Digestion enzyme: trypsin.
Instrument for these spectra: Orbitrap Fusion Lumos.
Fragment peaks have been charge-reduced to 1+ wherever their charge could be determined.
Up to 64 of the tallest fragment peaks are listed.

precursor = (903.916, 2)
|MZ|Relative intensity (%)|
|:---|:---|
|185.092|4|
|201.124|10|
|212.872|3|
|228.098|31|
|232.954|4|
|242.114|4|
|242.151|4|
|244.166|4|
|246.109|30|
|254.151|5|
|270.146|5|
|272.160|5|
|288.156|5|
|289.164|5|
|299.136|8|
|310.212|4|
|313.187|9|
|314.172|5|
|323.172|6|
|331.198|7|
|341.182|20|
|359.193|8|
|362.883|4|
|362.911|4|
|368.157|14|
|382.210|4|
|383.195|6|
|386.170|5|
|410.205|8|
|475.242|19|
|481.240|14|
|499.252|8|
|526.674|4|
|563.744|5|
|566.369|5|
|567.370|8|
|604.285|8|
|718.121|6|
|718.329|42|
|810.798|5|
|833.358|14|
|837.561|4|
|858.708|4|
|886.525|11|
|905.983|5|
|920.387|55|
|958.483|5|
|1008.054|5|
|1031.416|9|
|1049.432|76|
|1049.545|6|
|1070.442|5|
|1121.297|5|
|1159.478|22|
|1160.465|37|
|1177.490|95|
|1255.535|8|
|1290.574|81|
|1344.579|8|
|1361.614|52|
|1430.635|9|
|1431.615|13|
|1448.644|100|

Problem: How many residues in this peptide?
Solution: Length: 16 residues.

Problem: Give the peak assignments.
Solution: 289.164 y2 +NR | 475.242 y3 +W | 604.285 y4 +E | 718.329 y5 +N | 833.358 y6 +D | 920.387 y7 +S | 1049.432 y8 +E | 1177.490 y9 +Q | 1290.574 y10 +L | 1361.614 y11 +A | 1448.644 y12 +S | 246.109 b3 +SAS | 359.193 b4 +I | 1031.416 y8-18 | 1159.478 y9-18 | 1160.465 y9-17 | 1344.579 y11-17 | 1430.635 y12-18 | 1431.615 y12-17 | 228.098 b3-18 | 341.182 b4-18 | 499.252 b6-18 | 331.198 a4 | 201.124 internal-SI | 242.151 internal-LQ | 254.151 internal-ASI-18 | 270.146 internal-SIS-18 | 272.160 internal-ASI | 288.156 internal-SIS | 313.187 internal-ALQ

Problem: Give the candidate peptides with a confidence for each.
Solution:
1. SASISALQESDNEWNR (high)

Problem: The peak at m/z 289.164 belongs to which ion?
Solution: m/z 289.164 represents y2, namely the last 2 residues (NR), charge 1+.

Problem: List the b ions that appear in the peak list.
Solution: b3 and b4.

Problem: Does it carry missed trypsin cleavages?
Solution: None were missed.

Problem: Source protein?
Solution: THO complex subunit HPR1 (HPR1, P17629), residues 225 to 240.